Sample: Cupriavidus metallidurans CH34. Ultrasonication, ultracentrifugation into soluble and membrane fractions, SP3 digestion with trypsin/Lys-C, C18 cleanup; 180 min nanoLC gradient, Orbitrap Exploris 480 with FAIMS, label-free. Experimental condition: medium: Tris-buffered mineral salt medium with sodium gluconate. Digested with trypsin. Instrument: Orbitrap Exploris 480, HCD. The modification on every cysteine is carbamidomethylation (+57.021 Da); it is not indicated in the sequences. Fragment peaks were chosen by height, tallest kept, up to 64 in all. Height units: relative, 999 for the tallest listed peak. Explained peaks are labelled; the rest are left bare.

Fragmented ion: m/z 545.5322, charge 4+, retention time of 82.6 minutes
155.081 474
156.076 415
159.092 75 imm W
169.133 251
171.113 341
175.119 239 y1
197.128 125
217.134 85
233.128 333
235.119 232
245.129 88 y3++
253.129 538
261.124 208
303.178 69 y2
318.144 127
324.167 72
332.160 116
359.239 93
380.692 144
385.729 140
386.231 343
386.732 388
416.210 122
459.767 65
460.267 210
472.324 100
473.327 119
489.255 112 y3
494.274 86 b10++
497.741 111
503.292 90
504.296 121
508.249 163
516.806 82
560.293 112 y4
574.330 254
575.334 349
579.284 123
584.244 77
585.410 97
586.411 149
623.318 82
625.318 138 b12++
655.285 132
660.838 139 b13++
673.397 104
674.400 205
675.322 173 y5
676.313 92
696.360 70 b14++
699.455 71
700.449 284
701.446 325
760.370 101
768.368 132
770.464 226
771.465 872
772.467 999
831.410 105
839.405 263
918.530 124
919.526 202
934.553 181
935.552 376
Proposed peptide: KPIGAPSQHAFDAAIDAWQR
Match probability: 90%
PTMs: none
Chemical formula: C98H147N29O28
Mass error: +1.2 ppm
Share of listed intensity explained: 10%
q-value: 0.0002
Species: Cupriavidus metallidurans
Probably co-isolated: GPYANLIAIR, 2+, precursor 544.32. Ions: b2 = 155.081, b3 = 318.144, y3 = 359.239, y4 = 472.324, y5 = 585.410, y6 = 699.455